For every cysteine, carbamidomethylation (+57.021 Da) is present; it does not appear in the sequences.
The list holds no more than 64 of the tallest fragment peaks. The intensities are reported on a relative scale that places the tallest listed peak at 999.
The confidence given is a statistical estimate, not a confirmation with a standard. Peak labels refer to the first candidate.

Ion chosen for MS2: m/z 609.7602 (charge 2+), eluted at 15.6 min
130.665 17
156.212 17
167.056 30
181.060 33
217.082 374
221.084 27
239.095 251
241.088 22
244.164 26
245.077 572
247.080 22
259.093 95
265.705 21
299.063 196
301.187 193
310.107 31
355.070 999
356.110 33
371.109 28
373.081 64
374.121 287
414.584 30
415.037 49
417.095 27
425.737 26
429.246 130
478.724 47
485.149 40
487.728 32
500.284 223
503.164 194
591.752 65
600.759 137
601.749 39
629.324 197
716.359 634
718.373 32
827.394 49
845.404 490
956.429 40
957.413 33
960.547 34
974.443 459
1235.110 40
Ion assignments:
ion	m/z
a2+	217.082
y2+	244.164
b2+	245.077
EE internal	259.093
y3+	301.187
b3-H2O+	356.110
b3+	374.121
y4+	429.246
y9-H2O++	478.724
b4-H2O+	485.149
y9++	487.728
y5+	500.284
b4+	503.164
parent-H2O++	600.759
y6+	629.324
y7+	716.359
y8-H2O+	827.394
y8+	845.404
y9-H2O+	956.429
y9-NH3+	957.413
y9+	974.443
Interpretation: DEEESEAQGPK
P(correct): 0.99
Runners-up: n/a
Calculated mass: 1217.5048 Da; Intensity explained: 67%; Cleavages seen: 8 of 10; Source protein: Tubulin beta-3 chain (TUBB3, Q13509); Species: Homo sapiens

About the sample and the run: Source species: Homo sapiens. Fragmentation = HCD.